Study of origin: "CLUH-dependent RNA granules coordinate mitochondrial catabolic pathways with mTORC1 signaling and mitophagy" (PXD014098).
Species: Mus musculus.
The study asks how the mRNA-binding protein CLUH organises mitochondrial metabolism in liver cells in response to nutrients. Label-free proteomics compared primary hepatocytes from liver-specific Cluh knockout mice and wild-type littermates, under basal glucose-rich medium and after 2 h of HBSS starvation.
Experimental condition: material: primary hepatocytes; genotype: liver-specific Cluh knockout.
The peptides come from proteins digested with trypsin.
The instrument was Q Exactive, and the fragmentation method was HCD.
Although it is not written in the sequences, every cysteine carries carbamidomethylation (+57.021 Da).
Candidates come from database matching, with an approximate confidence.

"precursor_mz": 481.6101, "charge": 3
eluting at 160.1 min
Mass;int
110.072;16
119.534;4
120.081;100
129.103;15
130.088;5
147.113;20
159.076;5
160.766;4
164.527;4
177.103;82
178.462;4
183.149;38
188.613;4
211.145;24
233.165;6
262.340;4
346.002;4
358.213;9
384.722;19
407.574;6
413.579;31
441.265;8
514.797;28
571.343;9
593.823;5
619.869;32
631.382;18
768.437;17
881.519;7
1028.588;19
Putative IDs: {"GFPLFLHSNLGLK": "firm"}
Bonds covered: 7 of 12
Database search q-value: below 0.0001
Measured neutral mass: 1441.808 Da
Stretches of unproven order: G1-F2, S8-L12
Peak identities: 110.072 (immonium H) | 120.081 (immonium F) | 129.103 (y1-H2O) | 130.088 (y1-NH3) | 147.113 (y1) | 177.103 (a2) | 183.149 (internal-PL-CO) | 211.145 (internal-PL) | 358.213 (internal-FPL) | 384.722 (y7^2+) | 413.579 (y11^3+) | 441.265 (y8^2+) | 514.797 (y9^2+) | 571.343 (y10^2+) | 619.869 (y11^2+) | 631.382 (y6) | 768.437 (y7) | 881.519 (y8) | 1028.588 (y9)